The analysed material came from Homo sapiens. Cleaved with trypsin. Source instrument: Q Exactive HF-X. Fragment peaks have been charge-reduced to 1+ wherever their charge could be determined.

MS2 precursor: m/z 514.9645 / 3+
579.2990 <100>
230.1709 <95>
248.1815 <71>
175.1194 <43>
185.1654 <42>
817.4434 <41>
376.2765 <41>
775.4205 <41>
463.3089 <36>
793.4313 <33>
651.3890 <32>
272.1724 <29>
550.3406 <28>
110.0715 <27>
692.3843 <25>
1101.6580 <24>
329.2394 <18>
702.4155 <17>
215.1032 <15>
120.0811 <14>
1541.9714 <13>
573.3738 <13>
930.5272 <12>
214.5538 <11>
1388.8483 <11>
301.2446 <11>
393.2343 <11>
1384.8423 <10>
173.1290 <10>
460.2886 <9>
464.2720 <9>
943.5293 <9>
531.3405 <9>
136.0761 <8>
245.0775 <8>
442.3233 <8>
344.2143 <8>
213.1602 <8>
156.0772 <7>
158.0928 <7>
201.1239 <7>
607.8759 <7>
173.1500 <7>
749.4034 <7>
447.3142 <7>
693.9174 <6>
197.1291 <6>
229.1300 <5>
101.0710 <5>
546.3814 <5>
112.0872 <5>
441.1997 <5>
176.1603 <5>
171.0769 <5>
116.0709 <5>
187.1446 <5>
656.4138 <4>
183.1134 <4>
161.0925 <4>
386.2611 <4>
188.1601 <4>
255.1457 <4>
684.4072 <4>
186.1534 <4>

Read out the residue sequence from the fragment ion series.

Neutral precursor mass: 1541.872 Da, from m/z 514.9645 at charge 3+.

y ions: C-terminus first, starting mass water plus a proton (19.018):
y1 376.2765: +357.2587 = K(+229.16)
y2 463.3089: +87.0324 = S
y3 550.3406: +87.0317 = S
y4 651.3890: +101.0484 = T
Step from the final y ion to the whole peptide (MH+): 891.49 = a gap of unknown composition

Series: b; read from: N-terminus; start: a proton (1.007):
b1 393.2343: +392.2270 = Y with the terminal +229.16
b2 464.2720: +71.0377 = A
b3 579.2990: +115.0270 = D
b4 692.3843: +113.0853 = L/I
b5 793.4313: +101.0470 = T

b 793.4313 plus y 651.3890 differs from the neutral mass plus two protons by 99.07 = V

(+229.16)-YADITVTSSK(+229.16) matches; calculated mass 1541.871 Da. The masses do not tell L from I, so that choice is not read from the ladders.

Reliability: 99%
Ion assignments:
376.2765: y1
463.3089: y2
550.3406: y3
651.3890: y4
393.2343: b1
464.2720: b2
579.2990: b3
692.3843: b4
793.4313: b5
775.4205: b5-18
136.0761: imm. Y
230.1709: cleaved tag